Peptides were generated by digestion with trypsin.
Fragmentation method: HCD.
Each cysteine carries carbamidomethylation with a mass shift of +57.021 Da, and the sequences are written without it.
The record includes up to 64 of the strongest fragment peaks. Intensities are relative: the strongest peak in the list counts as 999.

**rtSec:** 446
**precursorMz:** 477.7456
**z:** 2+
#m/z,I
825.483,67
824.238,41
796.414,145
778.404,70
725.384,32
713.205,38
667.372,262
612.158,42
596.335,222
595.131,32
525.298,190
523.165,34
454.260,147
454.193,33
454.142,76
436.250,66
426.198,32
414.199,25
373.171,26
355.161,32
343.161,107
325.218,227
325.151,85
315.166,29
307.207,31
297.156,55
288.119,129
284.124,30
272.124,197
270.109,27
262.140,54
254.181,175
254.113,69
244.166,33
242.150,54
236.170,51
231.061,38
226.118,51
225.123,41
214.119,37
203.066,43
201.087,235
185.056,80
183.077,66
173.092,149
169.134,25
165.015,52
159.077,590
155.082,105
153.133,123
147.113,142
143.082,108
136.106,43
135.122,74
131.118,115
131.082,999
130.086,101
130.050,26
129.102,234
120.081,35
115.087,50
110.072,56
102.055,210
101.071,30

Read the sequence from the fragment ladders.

Precursor m/z = 477.7456, charge = 2+, neutral mass = 953.477 Da.

y fragments, read from the C-terminus, starting with one water and one proton (19.018):
y1 153.133: +134.115 = K(+6.02)
y2 254.181: +101.048 = T
y3 325.218: +71.037 = A
y4 454.260: +129.042 = E
y5 525.298: +71.038 = A
y6 596.335: +71.037 = A
y7 667.372: +71.037 = A
y8 796.414: +129.042 = E
From the last y ion to the whole peptide (MH+): 158.07 = a gap that could be A + S, or G + T

From the N-terminus, the b series, with one proton (1.007) as its origin:
b2 159.077: +158.070 = a gap that could be A + S, or G + T
b3 288.119: +129.042 = E

Putting the steps together: {158.070}EAAAEATK(+6.02). This is not a full sequence.

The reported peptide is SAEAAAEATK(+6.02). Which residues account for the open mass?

158.070 = SA (calculated 158.069)
The whole peptide comes to 953.476 Da, against 953.477 measured.

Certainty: firm
Identified fragments: imm. E = 102.055; int(AA-CO) = 115.087; a2 = 131.082; y1-H2O = 135.122; y1-NH3 = 136.106; int(AA) = 143.082; y1 = 153.133; int(AT-H2O) = 155.082; b2 = 159.077; int(AT) = 173.092; int(AE-H2O) = 183.077; int(AE) = 201.087; int(AAA) = 214.119; y2-H2O = 236.170; int(AEA-H2O) = 254.113; y2 = 254.181; b3-H2O = 270.109; int(AEA) = 272.124; b3 = 288.119; y3-H2O = 307.207; y3 = 325.218; int(AEAA) = 343.161; int(AEAT) = 373.171; y4-H2O = 436.250; y4 = 454.260; y5 = 525.298; y6 = 596.335; y7 = 667.372; y8-H2O = 778.404; y8 = 796.414